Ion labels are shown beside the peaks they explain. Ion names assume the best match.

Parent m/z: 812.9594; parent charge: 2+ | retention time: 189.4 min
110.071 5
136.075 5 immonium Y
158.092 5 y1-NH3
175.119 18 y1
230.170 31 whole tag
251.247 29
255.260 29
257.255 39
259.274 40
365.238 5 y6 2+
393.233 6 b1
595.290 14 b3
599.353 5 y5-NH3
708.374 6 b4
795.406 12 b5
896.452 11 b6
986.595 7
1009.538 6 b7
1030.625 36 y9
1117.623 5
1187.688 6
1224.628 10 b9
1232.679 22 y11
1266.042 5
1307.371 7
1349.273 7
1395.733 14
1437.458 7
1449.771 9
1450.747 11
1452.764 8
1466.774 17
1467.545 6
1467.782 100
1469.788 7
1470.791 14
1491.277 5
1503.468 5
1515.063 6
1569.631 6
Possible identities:
1. [TMT6plex]-YSDLSTLTNLLR 0.99
Modified residues: a TMT 6/10/11-plex tag on the N-terminus
Molecular formula: C69[13C]4H122N17[15N]O23
Precursor error: +0.5 ppm
Intensity explained: 33%
From protein: Collagen, type VI, alpha (MGAL_10B022863, A0A8B6H779)
Observed mass: 1623.904 Da

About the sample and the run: Material from Mytilus galloprovincialis was analysed. The sample: run type: fraction series; material: gills; mixed conditions: control, solvent control (acetone) and TDCPP 10 µg/L at 7 and 28 days; extract: high pH reversed-phase peptide fraction; fraction: fraction 6. Protease for the digest: trypsin. Instrument: LTQ Orbitrap Elite.